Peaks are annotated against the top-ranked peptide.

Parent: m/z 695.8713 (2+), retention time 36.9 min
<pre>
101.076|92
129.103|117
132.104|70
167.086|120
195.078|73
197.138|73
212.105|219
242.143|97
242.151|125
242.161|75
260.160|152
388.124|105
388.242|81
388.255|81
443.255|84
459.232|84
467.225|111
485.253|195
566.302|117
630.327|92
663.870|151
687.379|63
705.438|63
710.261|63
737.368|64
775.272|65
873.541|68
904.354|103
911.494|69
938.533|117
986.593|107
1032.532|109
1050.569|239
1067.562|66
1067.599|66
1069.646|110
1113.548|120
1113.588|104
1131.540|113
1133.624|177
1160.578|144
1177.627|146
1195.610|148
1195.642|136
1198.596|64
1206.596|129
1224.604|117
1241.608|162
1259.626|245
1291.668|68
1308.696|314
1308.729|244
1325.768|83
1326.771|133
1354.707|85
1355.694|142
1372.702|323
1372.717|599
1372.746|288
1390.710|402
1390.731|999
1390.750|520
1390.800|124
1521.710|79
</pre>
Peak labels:
- 132.10: y1 +L
- 260.16: y2 +Q
- 388.26: y3 +K
- 986.59: y8
- 1133.62: y9 +M(ox)
- 566.30: b9++
- 1259.63: b10 +Q
- 630.33: b10++
- 242.15: y2-H2O
- 388.12: b3-NH3
- 1113.59: b9-H2O
- 1195.64: b10-CH4SO
- 1241.61: b10-H2O
- 663.87: p-CH4SO++
- 1390.73: p
Best match: QEM(ox)LSRIEKQL [0.90]
Modified residues: oxidation on M3
Formula: C58H103N17O20S
Error: -0.4 ppm
Share of listed intensity explained: 29%
Bonds covered: 5 of 10
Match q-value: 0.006
Taxon: Homo sapiens
Measured neutral mass: 1389.728 Da

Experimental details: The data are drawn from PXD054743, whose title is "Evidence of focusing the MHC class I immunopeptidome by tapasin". The sample is from Homo sapiens. Non-denaturing cell lysis, MHC class I immunoaffinity purification with pan-HLA class I antibody W6/32, acid elution of peptides, fractionation into 9 peptide pools per line; DDA on a SCIEX TripleTOF 5600+. Experimental condition: strain: LCL 721.220; material: B-lymphoblast cell line; genotype: HLA-B*44:05 with tapasin; extract: MHC class I immunoaffinity purified peptides, acid eluted; fraction: 1. The spectra come from peptides that were not subjected to protease digestion. Mass spectrometer: TripleTOF 5600.